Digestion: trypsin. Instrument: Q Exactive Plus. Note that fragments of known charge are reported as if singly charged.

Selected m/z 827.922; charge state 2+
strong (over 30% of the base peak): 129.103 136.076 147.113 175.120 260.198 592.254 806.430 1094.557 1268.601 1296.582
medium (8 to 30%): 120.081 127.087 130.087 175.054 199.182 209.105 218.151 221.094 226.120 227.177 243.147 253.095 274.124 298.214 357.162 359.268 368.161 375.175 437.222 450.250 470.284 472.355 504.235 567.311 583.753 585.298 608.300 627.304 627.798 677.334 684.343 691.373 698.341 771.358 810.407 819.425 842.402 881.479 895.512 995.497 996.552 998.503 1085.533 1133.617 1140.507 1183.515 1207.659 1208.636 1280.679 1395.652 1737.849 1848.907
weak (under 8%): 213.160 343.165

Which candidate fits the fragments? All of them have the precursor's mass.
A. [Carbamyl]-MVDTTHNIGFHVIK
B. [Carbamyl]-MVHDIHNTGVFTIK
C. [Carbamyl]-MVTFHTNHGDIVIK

Option C: [Carbamyl]-MVTFHTNHGDIVIK. Matched b and y ions per candidate: 9 for A, 7 for B and 18 for C.

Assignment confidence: 0.85
Peak labels: imm F 120.081, y1-H2O 129.103, y1-NH3 130.087, y1 147.113, b1 175.054, internal IV 213.160, y2 260.198, b2 274.124, b3-H2O 357.162, y3 359.268, b3 375.175, y4 472.355, b4-H2O 504.235, y10^2 567.311, b10^2 592.254, y12^2 691.373, b12^2 698.341, p-NH3^2 819.425, y8 895.512, y9 996.552, y10 1133.617, b10 1183.515, y11 1280.679, b11 1296.582, b12 1395.652